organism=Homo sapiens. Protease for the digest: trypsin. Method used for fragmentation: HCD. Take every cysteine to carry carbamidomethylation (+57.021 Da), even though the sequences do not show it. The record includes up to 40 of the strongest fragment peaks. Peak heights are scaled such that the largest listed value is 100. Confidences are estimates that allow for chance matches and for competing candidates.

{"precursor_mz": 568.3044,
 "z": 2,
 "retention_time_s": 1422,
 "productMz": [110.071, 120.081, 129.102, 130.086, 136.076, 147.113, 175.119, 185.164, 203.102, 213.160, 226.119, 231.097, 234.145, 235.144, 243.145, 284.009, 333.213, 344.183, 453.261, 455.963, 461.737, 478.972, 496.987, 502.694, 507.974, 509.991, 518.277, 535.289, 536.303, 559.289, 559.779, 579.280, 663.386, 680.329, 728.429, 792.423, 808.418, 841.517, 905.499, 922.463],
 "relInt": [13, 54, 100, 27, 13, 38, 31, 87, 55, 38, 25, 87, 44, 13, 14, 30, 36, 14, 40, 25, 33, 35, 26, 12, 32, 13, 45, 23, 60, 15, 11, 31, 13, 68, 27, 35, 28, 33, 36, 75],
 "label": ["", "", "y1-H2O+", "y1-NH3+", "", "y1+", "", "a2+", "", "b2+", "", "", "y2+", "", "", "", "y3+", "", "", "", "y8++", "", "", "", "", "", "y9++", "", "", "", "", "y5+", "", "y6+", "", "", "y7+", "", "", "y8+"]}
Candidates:
  VLNKTMDVSK via the M+1 peak: very likely, 85%
  anything else: long shot, 15%
PTMs: none; Elemental formula: C48H87N13O16S; Calculated mass: 1133.6114 Da; Intensity explained: 45%; Backbone bonds with an ion: 8 of 9; Protein's organism: Homo sapiens; Precursor neutral mass: 1134.594 Da (M+1 peak)